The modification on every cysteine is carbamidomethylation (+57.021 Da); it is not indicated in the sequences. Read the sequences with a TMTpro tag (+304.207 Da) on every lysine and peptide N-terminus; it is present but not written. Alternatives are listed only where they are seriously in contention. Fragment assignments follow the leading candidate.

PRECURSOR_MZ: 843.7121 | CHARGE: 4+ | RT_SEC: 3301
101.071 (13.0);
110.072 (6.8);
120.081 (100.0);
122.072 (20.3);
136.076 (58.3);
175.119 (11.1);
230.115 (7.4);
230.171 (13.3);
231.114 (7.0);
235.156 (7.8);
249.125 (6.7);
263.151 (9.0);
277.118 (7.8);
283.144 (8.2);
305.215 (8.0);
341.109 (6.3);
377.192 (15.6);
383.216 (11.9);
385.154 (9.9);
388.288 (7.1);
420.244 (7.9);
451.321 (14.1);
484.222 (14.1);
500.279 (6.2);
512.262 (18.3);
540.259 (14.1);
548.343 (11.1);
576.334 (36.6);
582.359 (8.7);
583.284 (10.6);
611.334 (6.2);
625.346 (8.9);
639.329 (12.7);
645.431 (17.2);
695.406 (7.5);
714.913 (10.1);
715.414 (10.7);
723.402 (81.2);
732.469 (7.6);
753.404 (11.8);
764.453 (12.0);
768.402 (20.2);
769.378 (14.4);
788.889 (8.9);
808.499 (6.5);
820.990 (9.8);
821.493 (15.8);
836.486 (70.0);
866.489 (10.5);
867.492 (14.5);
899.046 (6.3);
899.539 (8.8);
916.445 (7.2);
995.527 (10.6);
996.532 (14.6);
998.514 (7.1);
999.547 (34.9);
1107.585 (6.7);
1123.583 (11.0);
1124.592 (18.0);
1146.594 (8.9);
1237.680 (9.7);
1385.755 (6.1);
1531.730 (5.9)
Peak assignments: 451.321 (y1) | 582.359 (y2) | 714.913 (y7++) | 764.453 (y8++) | 820.990 (y9++) | 420.244 (b1) | 576.334 (b3) | 723.402 (b4) | 836.486 (b5) | 999.547 (b6) | 548.343 (a3) | 695.406 (a4) | 249.125 (internal-FE-CO) | 277.118 (internal-FE) | 120.081 (Imm-F) | 136.076 (Imm-Y) | 305.215 (tag ion) | 715.414 (y7++ 13C) | 821.493 (y9++ 13C)
What it could be:
1) DGVFLYFEDNAGVIVNNKGEMK - 99%
Mods: only the fixed ones
Calculated monoisotopic mass: 3370.8053 Da
Precursor mass error: +4.1 ppm
Explained intensity: 52%
Bond coverage: 10 of 21
Source protein: Large ribosomal subunit protein uL14 (Rpl23, P62830)
Protein positions: 92-113
Species: Mus musculus

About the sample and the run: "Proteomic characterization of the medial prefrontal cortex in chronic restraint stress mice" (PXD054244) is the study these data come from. The sample is from Mus musculus. Conditions of this sample: material: medial prefrontal cortex. The protease used was trypsin. The mass spectrometer was Orbitrap Fusion Lumos.